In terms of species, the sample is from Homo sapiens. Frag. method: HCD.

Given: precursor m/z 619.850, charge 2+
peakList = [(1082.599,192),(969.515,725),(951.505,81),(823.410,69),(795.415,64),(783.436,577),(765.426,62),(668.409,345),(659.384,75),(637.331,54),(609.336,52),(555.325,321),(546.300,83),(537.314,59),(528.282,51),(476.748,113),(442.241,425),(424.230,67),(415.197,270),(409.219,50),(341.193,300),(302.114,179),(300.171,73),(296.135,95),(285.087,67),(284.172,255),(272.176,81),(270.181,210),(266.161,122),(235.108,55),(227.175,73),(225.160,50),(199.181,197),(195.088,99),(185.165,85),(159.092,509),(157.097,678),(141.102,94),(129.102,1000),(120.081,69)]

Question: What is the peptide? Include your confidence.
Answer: {"(+43.01)-IIWDILTGHK": "99%"}

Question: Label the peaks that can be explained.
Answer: 129.10 (a1), 157.10 (b1), 159.09 (imm. W), 195.09 (int GH), 199.18 (int IL-CO), 227.18 (int IL), 266.16 (y2-H2O), 270.18 (b2), 272.18 (int IW-CO), 284.17 (y2), 296.14 (int TGH), 300.17 (int IW), 302.11 (int WD), 341.19 (y3), 409.22 (int LTGH), 415.20 (int IWD), 424.23 (y4-H2O), 442.24 (y4), 476.75 (y8-NH3 2+), 528.28 (int IWDI), 537.31 (y5-H2O), 555.33 (y5), 668.41 (y6), 765.43 (y7-H2O), 783.44 (y7), 951.51 (y8-H2O), 969.52 (y8), 1082.60 (y9)